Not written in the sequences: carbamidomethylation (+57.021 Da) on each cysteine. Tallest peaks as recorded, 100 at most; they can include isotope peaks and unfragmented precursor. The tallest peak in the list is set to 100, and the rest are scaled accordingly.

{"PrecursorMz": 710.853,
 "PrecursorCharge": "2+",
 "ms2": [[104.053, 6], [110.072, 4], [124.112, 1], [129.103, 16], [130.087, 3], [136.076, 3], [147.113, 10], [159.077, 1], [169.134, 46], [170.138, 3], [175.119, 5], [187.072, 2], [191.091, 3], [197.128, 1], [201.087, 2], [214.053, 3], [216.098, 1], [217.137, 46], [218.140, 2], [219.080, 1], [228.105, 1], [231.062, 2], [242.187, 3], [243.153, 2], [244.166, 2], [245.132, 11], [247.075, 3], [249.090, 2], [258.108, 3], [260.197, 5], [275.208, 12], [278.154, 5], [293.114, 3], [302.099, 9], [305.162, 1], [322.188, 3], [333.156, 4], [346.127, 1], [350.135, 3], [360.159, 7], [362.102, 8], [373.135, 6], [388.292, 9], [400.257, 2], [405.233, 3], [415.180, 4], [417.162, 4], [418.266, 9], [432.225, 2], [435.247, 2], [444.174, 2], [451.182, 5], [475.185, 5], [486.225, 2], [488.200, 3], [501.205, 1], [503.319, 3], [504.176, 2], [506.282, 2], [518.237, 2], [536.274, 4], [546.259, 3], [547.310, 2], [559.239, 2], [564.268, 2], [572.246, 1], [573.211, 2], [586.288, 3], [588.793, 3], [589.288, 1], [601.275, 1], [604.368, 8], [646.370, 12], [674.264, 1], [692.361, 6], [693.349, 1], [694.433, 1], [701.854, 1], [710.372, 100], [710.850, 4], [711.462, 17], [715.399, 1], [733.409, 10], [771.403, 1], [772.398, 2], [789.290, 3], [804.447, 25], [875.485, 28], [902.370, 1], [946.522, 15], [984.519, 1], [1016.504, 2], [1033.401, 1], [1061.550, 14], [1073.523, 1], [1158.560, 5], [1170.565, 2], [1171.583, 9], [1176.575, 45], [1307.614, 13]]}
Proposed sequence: LMDDAAAETDIKK (99%)
Modified residues: none
Theoretical neutral mass: 1419.6915 Da
Backbone bonds with an ion: 12 of 12
Observed mass: 1419.691 Da
Order taken from the database: none
Annotated peaks:
- a2+, 217.137
- y11+, 1176.575
- y8+, 875.485
- y7+, 804.447
- y1-H2O+, 129.103
- y9+, 946.522
- y10+, 1061.550
- y12+, 1307.614
- y2+, 275.208
- b2+, 245.132
- y6+, 733.409
- y1+, 147.113
- int. DDA, 302.099
- y3+, 388.292
- y5+, 604.368
- int. MDD, 362.102
- b3+, 360.159
- int. DDAA, 373.135
- Imm-M, 104.053
- b4+, 475.185
- y11-H2O+, 1158.560
- precursor++, 710.850
- int. AETD, 417.162
- y4+, 503.319
- int. IK, 242.187
- y1-NH3+, 130.087
- int. DAA, 258.108
- int. MD, 247.075
- y11++, 588.793
- a2+ iso1, 218.140
- int. DD, 231.062
- int. DA, 187.072
- int. AE, 201.087
- int. ETD, 346.127
- int. DA-CO, 159.077
- y6-H2O+, 715.399
- precursor-H2O++, 701.854
- int. MD-CO, 219.080

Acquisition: Organism of origin: Streptomyces rimosus subsp. rimosus. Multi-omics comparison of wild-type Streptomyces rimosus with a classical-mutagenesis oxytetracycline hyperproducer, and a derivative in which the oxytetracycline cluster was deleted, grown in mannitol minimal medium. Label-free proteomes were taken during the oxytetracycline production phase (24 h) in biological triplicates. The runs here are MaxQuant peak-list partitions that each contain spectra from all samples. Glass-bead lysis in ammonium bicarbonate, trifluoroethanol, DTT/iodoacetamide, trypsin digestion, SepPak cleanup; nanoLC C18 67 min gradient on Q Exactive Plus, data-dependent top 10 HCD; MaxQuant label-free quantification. Recorded for this sample: material: cells. The digesting enzyme was trypsin. Where isotope peaks gave a fragment's charge, it was converted to its singly charged m/z.